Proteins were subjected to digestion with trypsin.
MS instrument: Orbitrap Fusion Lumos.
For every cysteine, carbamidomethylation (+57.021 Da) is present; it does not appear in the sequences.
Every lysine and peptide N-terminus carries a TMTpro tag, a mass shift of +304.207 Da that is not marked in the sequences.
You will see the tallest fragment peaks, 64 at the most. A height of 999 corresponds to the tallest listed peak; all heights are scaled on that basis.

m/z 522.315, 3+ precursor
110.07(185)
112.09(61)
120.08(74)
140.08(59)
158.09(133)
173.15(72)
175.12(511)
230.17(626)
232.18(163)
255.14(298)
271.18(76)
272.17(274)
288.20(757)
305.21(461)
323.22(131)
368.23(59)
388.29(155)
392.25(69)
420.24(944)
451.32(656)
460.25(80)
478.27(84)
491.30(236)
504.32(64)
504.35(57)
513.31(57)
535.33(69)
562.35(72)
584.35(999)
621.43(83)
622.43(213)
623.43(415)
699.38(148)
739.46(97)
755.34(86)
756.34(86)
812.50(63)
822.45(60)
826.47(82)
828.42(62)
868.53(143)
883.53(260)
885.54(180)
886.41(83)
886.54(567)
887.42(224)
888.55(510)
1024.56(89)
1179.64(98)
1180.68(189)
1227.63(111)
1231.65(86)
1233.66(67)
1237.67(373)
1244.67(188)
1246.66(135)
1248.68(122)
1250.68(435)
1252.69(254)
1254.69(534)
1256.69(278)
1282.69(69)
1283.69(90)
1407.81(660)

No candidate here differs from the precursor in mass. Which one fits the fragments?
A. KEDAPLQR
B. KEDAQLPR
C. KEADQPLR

Option B.

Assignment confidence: near certain, 99%
Matched peaks: 112.09 imm R-NH3, 158.09 y1-NH3, 175.12 y1, 255.14 y2-NH3, 272.17 y2, 305.21 cleaved tag, 368.23 y3-NH3, 491.30 b3++, 513.31 y4, 584.35 y5, 699.38 y6, 828.42 y7, 1180.68 b5